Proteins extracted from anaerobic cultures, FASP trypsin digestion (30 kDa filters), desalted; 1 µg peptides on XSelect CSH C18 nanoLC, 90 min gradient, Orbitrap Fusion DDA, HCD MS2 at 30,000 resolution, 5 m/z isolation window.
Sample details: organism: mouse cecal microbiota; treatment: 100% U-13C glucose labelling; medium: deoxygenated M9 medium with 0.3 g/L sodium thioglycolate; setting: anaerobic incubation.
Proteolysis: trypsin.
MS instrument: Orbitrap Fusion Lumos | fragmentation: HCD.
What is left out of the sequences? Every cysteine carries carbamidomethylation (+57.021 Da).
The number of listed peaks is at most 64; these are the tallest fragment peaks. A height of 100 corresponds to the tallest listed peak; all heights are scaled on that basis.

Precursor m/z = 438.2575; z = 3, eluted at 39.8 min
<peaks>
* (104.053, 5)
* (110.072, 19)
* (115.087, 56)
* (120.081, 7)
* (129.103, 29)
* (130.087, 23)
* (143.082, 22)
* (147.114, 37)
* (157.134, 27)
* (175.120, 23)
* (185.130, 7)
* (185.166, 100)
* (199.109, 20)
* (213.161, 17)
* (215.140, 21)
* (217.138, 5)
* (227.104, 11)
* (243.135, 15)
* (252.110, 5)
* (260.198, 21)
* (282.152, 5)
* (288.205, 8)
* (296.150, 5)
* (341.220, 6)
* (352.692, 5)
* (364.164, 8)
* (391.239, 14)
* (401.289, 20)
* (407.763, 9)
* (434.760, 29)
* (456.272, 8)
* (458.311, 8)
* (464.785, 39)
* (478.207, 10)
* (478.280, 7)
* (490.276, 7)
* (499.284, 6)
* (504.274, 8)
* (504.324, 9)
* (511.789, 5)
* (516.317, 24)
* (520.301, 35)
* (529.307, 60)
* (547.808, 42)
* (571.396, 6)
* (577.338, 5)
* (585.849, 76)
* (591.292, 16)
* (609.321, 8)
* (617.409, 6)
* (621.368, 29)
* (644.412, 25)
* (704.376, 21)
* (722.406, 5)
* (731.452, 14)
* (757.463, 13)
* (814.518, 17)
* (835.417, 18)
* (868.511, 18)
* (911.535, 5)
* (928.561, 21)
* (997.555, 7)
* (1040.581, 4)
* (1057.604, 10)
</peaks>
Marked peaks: 175.12 -> y1 +R; 288.21 -> y2 +I; 401.29 -> y3 +I; 516.32 -> y4 +D; 644.41 -> y5 +K; 814.52 -> y7 +GL; 407.76 -> y7++; 928.56 -> y8 +N; 464.79 -> y8++; 1057.60 -> y9 +E; 529.31 -> y9++; 585.85 -> y10++ +I; 621.37 -> y11++ +A; 143.08 -> b2 +AA; 911.54 -> y8-NH3; 456.27 -> y8-NH3++; 1040.58 -> y9-NH3; 520.30 -> y9-H2O++; 577.34 -> y10-NH3++; 115.09 -> a2; 157.13 -> AI-CO internal; 185.13 -> AI internal; 215.14 -> IE-CO internal; 243.14 -> IE internal
Leading candidate: AAIENGLKDIIR (high)
Chemical formula: C57H101N17O18
Calculated mass: 1311.7510 Da
Precursor mass error: -0.3 ppm
Backbone bonds with an ion: 10 of 11
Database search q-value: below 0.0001
Residues the ladder does not order: G6-L7